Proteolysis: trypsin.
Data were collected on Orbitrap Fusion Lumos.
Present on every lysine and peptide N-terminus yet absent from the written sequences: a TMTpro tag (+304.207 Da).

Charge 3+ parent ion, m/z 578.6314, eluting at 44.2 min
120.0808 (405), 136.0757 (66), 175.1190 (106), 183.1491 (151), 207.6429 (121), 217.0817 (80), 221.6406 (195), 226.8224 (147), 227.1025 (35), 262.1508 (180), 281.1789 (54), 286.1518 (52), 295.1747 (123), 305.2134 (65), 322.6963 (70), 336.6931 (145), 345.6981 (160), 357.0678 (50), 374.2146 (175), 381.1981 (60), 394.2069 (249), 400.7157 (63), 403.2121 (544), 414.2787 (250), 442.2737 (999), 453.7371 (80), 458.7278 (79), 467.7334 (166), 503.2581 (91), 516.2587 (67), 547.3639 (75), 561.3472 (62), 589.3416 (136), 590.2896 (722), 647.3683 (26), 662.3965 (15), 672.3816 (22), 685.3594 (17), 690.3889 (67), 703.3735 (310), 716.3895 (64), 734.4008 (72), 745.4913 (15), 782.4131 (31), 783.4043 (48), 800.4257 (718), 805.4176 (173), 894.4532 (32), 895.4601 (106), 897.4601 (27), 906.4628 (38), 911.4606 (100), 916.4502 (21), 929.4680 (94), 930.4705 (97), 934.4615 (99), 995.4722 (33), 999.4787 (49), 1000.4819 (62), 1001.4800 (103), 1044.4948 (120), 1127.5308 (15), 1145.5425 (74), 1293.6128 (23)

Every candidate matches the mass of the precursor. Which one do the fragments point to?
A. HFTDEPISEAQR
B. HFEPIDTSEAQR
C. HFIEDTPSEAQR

The answer is HFTDEPISEAQR, option A.

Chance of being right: 0.99
Peak assignments: b1+ (442.2737); y5+ (590.2896); y7+ (800.4257); b4++ (403.2121); imm(F) (120.0808); y6+ (703.3735); a1+ (414.2787); b4-H2O++ (394.2069); b1++ (221.6406); y3+ (374.2146); b4+ (805.4176); b5++ (467.7334); b3++ (345.6981); b3-H2O++ (336.6931); b2+ (589.3416); b2++ (295.1747); y9+ (1044.4948); y1+ (175.1190); y8-H2O+ (911.4606); b5+ (934.4615); y8+ iso1 (930.4705); y8+ (929.4680); y4+ (503.2581); TD internal (217.0817); b5-H2O++ (458.7278); y10+ (1145.5425); b3+ (690.3889); b6++ (516.2587); whole tag (305.2134); y7++ (400.7157); a2+ (561.3472); y2-NH3+ (286.1518); y7-NH3+ (783.4043); a5+ (906.4628); EP internal (227.1025); y7-H2O+ (782.4131); b3-H2O+ (672.3816); b5-H2O+ (916.4502); y6-H2O+ (685.3594); a3+ (662.3965); y10-H2O+ (1127.5308)